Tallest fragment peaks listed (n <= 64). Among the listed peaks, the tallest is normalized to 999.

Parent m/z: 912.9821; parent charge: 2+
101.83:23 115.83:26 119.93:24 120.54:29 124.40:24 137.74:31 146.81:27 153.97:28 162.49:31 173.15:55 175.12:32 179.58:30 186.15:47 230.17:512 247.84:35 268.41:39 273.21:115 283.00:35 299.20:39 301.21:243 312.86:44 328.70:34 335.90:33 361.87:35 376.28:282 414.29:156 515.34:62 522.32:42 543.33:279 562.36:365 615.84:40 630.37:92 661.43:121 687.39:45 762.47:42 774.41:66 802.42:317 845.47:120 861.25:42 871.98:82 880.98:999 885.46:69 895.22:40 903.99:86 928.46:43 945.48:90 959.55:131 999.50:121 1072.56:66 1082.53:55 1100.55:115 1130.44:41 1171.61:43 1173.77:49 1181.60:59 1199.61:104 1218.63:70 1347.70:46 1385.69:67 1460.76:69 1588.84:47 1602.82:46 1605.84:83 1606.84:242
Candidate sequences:
* [TMT6plex]-ALESGDM[Oxidation]NTVWK[TMT6plex] (0.99)
Modifications: a TMT 6/10/11-plex tag on the N-terminus, oxidation on M7 and a TMT 6/10/11-plex tag on K12
Elemental formula: C74[13C]8H131N17[15N]2O25S
Mass error: +0.2 ppm
Intensity explained: 69%
Backbone bonds with an ion: 10 of 11
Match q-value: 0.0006
Stretches of unproven order: M7-N8
Peak identities: 230.17 tag ion, 273.21 a1, 301.21 b1, 376.28 y1, 414.29 b2, 515.34 a3, 543.33 b3, 562.36 y2, 630.37 b4, 661.43 y3, 687.39 b5, 762.47 y4, 802.42 b6, 880.98 parent-CH4SO^2+, 885.46 b7-CH4SO, 903.99 parent-H2O^2+, 959.55 y6-CH4SO, 999.50 b8-CH4SO, 1100.55 b9-CH4SO, 1199.61 b10-CH4SO, 1218.63 y9-CH4SO, 1385.69 b11-CH4SO, 1460.76 y11-CH4SO

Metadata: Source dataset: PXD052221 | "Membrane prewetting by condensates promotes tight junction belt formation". Biological source: Canis lupus familiaris. The sample: strain: MDCK-II. Digestion was done with trypsin. Acquisition was done on Orbitrap Fusion Lumos.